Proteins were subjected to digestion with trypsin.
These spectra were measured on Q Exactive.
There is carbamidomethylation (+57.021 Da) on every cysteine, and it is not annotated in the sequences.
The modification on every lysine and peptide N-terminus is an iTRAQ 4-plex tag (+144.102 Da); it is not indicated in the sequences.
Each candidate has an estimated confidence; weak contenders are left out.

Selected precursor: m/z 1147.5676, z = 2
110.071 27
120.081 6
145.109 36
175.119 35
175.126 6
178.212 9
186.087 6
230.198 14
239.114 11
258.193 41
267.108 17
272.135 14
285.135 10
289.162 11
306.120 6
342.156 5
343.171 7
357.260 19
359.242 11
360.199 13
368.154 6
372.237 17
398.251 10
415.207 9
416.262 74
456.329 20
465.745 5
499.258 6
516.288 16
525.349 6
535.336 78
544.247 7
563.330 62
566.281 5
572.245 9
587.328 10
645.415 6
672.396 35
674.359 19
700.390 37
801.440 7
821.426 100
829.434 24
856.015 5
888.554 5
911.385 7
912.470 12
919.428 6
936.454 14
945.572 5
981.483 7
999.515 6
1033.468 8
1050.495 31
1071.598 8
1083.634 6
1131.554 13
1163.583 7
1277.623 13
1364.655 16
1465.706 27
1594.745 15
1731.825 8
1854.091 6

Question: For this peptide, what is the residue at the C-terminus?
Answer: The residue is arginine (R).

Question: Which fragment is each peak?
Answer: 175.119 -> y1; 289.162 -> y2; 360.199 -> y3; 516.288 -> y5; 587.328 -> y6; 674.359 -> y7; 821.426 -> y8; 936.454 -> y9; 1050.495 -> y10; 1163.583 -> y11; 1277.623 -> y12; 1364.655 -> y13; 1465.706 -> y14; 1594.745 -> y15; 258.193 -> b1; 359.242 -> b2; 416.262 -> b3; 563.330 -> b4; 700.390 -> b5; 829.434 -> b6; 1131.554 -> b9; 272.135 -> y2-17; 343.171 -> y3-17; 499.258 -> y5-17; 919.428 -> y9-17; 1033.468 -> y10-17; 398.251 -> b3-18; 912.470 -> b7-18; 230.198 -> a1; 535.336 -> a4; 672.396 -> a5; 801.440 -> a6; 186.087 -> AN internal; 239.114 -> HE-28 internal; 267.108 -> HE internal; 285.135 -> FH internal; 342.156 -> GFH internal; 368.154 -> HET internal; 110.071 -> H immonium; 120.081 -> F immonium; 145.109 -> cleaved tag

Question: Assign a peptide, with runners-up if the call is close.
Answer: LTGFHETSNINDFSAGVANR, 0.99

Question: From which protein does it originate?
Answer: Glutamine synthetase (Glul, P15105), residues 300 to 319.

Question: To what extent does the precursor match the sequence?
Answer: The mass error is -0.1 ppm, as the calculated m/z is 1147.5677.

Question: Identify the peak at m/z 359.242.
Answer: The peak at m/z 359.242 is the ion b2, which here means the first 2 residues (LT), charge 1+.